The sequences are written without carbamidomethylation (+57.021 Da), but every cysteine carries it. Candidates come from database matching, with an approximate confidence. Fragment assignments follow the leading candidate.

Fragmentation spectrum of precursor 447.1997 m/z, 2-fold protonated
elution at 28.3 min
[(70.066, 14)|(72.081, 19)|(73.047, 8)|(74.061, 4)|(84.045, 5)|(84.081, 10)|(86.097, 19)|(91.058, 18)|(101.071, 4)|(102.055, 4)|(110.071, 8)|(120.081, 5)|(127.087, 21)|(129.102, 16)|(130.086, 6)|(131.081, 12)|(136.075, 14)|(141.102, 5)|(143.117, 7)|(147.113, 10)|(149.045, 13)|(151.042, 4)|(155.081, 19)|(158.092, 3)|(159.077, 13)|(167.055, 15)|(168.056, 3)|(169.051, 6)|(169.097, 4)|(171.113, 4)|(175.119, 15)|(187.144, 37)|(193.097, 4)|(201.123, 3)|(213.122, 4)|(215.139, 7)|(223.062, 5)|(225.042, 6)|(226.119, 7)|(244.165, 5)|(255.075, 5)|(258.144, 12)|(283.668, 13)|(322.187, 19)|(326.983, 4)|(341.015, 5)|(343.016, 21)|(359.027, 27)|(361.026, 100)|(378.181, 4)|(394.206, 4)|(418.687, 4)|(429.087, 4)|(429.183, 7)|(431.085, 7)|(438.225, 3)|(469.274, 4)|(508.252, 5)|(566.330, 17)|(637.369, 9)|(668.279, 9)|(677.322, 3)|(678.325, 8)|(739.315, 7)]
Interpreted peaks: imm. P at 70.066 | imm. F at 120.081 | a2 at 127.087 | b2 at 155.081 | y1-NH3 at 158.092 | y1 at 175.119 | b3 at 226.119 | y2 at 322.187 | y7^2 at 418.687 | y4 at 508.252 | y5 at 668.279 | y6 at 739.315
Suggested sequence: GPACADFR (99%)
Modifications: only the fixed ones
Monoisotopic mass: 892.3861 Da
Cleavages seen: 6 of 7
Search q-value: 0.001
Source protein: Family with sequence similarity 98, member C (Fam98c, E9PYD1)
Protein positions: 25-32
Measured neutral mass: 892.385 Da
Order taken from the database: A5-D6
Probably mixed in: SAVAPPGAPK (2+), giving y1 at 147.113 | b2 at 159.077 | y2 at 244.165 | b3 at 258.144 | y5 at 469.274 | y6 at 566.330 | y7 at 637.369

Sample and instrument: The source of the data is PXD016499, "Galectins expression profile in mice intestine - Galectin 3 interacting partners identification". The sample derives from Mus musculus. The study asks whether glycolipid- and galectin-driven (GL-Lect) endocytosis operates in mouse intestinal enterocytes. Galectins in jejunum enterocyte lysates were enriched with lactose beads and identified by MS. His-tagged galectin-3 bound to jejunum (versus PBS alone) was pulled down with Ni-NTA to identify its binding partners. The sample: strain: C57BL/6; material: jejunum enterocytes. Enzyme used for proteolysis: trypsin. Fragmentation was carried out by HCD.